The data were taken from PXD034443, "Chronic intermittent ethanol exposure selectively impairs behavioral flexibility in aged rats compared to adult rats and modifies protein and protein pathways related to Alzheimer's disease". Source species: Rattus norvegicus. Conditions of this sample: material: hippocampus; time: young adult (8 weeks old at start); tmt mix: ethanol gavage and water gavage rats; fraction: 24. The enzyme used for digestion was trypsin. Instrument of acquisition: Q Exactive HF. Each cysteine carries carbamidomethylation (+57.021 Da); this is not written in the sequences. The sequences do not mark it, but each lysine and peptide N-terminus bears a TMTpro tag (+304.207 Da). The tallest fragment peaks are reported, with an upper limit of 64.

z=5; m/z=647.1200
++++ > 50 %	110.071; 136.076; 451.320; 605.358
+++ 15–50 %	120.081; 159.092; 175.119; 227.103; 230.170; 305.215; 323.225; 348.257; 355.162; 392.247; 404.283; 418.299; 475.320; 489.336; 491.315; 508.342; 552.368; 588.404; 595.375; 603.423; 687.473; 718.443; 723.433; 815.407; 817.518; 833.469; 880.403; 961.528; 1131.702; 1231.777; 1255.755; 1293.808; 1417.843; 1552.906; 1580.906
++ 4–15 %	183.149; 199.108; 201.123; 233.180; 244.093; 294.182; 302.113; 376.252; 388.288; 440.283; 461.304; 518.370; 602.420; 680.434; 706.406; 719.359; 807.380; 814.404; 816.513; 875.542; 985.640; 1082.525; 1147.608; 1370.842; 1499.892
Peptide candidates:
1. SVNLDQWTPEQIQCMQDMGNTK (90%)
PTMs: only the fixed ones
Molecular formula: C124[13C]14H221N33[15N]4O45S3
Monoisotopic mass: 3230.5656 Da
Backbone bonds with an ion: 10 of 21
Protein match: Small ArfGAP 1 (Smap1, A0ABK0L9X6)
Taxon: Rattus norvegicus
Order not shown by the fragments: T8-M18, G19-N20
Peaks accounted for:
- y_1, 451.320
- b_3, 605.358
- immonium W, 159.092
- b_5, 833.469
- int. PEQ, 355.162
- tag ion, 305.215
- b_6, 961.528
- b_1, 392.247
- y_2, 552.368
- b_2, 491.315
- b_4, 718.443
- y_4, 723.433
- y_4-NH3, 706.406
- b_7, 1147.608